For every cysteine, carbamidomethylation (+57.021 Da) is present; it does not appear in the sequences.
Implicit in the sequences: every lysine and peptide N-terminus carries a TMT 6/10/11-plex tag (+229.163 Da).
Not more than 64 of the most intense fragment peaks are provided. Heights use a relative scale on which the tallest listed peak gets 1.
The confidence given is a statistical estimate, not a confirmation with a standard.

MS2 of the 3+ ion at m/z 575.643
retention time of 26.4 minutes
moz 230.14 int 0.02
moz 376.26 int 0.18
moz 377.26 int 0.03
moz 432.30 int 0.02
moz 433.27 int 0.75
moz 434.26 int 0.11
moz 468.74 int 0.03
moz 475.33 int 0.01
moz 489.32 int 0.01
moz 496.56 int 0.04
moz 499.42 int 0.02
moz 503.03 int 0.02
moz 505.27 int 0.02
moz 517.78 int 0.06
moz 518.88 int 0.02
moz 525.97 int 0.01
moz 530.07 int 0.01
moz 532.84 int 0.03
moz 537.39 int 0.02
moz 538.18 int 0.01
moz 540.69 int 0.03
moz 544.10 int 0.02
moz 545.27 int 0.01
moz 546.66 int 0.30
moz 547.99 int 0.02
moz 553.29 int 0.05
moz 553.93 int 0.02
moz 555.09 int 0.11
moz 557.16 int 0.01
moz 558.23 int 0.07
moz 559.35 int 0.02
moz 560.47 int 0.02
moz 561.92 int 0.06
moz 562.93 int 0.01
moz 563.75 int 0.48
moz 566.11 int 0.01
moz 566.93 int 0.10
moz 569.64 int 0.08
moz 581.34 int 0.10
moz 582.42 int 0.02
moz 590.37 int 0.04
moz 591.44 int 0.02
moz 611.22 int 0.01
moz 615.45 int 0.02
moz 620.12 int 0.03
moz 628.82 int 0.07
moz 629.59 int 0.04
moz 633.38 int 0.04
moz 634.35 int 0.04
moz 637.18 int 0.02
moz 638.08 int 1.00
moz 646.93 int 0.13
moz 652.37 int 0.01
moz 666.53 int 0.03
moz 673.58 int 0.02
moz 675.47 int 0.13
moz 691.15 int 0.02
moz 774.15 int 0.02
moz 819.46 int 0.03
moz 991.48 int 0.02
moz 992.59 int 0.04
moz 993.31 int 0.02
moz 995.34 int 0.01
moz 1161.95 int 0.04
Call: CIMGQDGTSLGK - 99%
Modifications: only the fixed ones | Molecular formula: C66[13C]8H127N17[15N]2O23S2 | Theoretical neutral mass: 1723.9003 Da | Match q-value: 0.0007 | Source protein: Serine palmitoyltransferase 2 (SPTLC2, O15270) | Protein's organism: Homo sapiens | Observed mass: 1723.907 Da
Ion assignments: y1+ 376.26, y1+ M+1 377.26, y2+ 433.27, y2+ M+1 434.26, y8++ 517.78, y9-H2O++ 537.39, b8++ or y9++ 546.66, precursor-H2O+++ 569.64, b9-H2O++ 581.34, b9++ 590.37, y4+ 633.38, b3+ 634.35, b10-H2O++ 638.08, b10++ 646.93, b11++ 675.47, b5+ 819.46, b7+ 991.48

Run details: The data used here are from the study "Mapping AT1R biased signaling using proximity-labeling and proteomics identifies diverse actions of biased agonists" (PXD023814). The sample originates from Homo sapiens. Experimental condition: material: cells (streptavidin-enriched proximity-labeled proteins); genotype: doxycycline-inducible AT1R-APEX overexpression; extract: biotin-streptavidin enrichment; method: TMT multiplexed labeling, Orbitrap. Protease used: trypsin. Frag. method: CID. Fragments were measured at unit resolution, so match them within 0.5 m/z.